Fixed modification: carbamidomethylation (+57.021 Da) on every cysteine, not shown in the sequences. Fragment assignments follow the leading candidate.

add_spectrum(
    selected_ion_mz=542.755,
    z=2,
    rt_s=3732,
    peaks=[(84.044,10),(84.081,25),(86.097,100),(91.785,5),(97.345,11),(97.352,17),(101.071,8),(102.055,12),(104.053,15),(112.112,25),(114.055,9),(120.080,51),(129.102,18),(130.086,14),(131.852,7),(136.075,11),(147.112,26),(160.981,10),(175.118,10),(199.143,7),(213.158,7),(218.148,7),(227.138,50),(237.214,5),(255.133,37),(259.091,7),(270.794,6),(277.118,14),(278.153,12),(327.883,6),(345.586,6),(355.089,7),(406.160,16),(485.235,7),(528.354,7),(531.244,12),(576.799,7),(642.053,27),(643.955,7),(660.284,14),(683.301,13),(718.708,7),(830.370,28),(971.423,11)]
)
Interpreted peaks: 147.112 -> y1 +K, 278.153 -> y2 +M, 683.301 -> y5 +EEF, 830.370 -> y6 +F, 255.133 -> b2 +(+26)-LD, 531.244 -> b4 +FE, 660.284 -> b5 +E, 129.102 -> y1-H2O, 130.086 -> y1-NH3, 112.112 -> a1, 227.138 -> a2, 259.091 -> internal EE, 277.118 -> internal FE, 406.160 -> internal FEE, 84.044 -> imm(E-H2O), 84.081 -> imm(K-NH3), 86.097 -> imm(L/I), 102.055 -> imm(E), 104.053 -> imm(M), 120.080 -> imm(F)
Proposed sequence: (+26)-LDFEEFMK (good, 85%)
Modified residues: an acetaldehyde adduct on the N-terminus
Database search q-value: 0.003
Order not fixed by the main ion series: L1-D2

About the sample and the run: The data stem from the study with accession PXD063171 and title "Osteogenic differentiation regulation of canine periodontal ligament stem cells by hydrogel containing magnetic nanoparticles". The sample was taken from Canis lupus lupus. Experimental condition: material: periodontal ligament stem cells. Proteins were subjected to digestion with trypsin. Instrument of acquisition: Q Exactive.